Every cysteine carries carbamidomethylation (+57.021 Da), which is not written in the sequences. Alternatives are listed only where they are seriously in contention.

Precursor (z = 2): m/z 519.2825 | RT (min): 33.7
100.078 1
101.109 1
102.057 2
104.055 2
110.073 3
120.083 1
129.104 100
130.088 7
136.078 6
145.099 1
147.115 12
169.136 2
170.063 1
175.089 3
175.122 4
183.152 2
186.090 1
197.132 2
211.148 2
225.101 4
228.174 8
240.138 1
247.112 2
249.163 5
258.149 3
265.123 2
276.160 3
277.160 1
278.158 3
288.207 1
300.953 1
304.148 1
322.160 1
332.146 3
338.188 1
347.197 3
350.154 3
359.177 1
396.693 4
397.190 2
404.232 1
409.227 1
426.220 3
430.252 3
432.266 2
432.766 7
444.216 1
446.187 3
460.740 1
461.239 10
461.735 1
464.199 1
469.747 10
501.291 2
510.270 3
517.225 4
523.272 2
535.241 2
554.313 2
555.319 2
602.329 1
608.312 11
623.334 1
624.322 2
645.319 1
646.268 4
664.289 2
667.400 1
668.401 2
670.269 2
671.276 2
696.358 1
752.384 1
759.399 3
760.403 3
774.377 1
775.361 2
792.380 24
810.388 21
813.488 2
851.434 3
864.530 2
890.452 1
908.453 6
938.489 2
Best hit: VKW(ox)FNAEK
Confidence: 90%
Elemental formula: C49H72N12O13 | Monoisotopic mass: 1036.5342 Da | Error: +15.7 ppm | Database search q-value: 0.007 | Precursor neutral mass: 1036.550 Da | Residues the ladder does not order: none
Ion assignments:
101.109: Imm-K
102.057: Imm-E
120.083: Imm-F
129.104: y1-H2O
130.088: y1-NH3
147.115: y1
211.148: b2-NH3
228.174: b2
258.149: y2-H2O
276.160: y2
347.197: y3
396.693: y6-H2O 2+
397.190: y6-NH3 2+
430.252: b3
444.216: y4-NH3
460.740: y7-H2O 2+
461.239: y4
464.199: int(W(ox)FN)
469.747: y7 2+
535.241: int(W(ox)FNA)
608.312: y5
792.380: y6-H2O
810.388: y6
938.489: y7

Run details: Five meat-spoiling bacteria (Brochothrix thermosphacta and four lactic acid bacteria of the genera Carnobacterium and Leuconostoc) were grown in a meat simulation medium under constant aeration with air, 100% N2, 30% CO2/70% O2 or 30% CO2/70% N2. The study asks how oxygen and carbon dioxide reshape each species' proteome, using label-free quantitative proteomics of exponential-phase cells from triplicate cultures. Experimental condition: material: bacterial cells; medium: meat simulation medium; time: exponential growth phase. Protease for the digest: trypsin. MS2 spectra: HCD, acquired on Q Exactive HF-X.